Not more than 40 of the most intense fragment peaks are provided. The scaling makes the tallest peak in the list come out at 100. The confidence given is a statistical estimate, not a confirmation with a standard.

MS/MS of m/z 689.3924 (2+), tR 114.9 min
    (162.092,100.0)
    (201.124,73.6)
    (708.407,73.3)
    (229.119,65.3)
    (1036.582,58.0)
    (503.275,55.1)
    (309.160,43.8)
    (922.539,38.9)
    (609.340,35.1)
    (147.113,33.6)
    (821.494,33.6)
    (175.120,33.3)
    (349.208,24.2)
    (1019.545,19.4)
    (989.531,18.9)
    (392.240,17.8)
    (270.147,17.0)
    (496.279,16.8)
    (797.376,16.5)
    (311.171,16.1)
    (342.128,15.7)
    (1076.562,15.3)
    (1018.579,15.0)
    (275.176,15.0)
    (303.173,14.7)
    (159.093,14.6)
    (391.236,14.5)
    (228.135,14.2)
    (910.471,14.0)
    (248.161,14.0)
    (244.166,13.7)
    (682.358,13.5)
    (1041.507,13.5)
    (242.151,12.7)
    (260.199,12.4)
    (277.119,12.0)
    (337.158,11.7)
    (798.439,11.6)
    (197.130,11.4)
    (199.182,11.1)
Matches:
* DLLNTIVSFLSR (prob. 99%)
Molecular formula: C62H104N16O19
Error: +2.8 ppm
Intensity explained: 42%
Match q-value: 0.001
Protein's organism: Bombyx mori
Precursor neutral mass: 1376.770 Da
Stretches of unproven order: D1-L2, S8-S11
Identified fragments: 175.120 -> y1 | 201.124 -> a2 | 228.135 -> internal LN | 229.119 -> b2 | 609.340 -> y5 | 708.407 -> y6 | 821.494 -> y7 | 922.539 -> y8 | 1018.579 -> y9-H2O | 1036.582 -> y9

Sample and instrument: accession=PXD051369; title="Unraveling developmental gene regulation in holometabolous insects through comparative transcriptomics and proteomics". The sample was obtained from Bombyx mori. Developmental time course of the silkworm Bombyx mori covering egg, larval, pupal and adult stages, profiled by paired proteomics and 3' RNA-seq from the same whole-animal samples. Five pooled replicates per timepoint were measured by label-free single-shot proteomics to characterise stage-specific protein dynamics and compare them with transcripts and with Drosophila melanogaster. Recorded for this sample: material: whole animal; time: pupa, day 3 post-pupation; stage: pupa. The digestion used trypsin. Spectra were acquired by HCD fragmentation; the instrument was Orbitrap Exploris 480.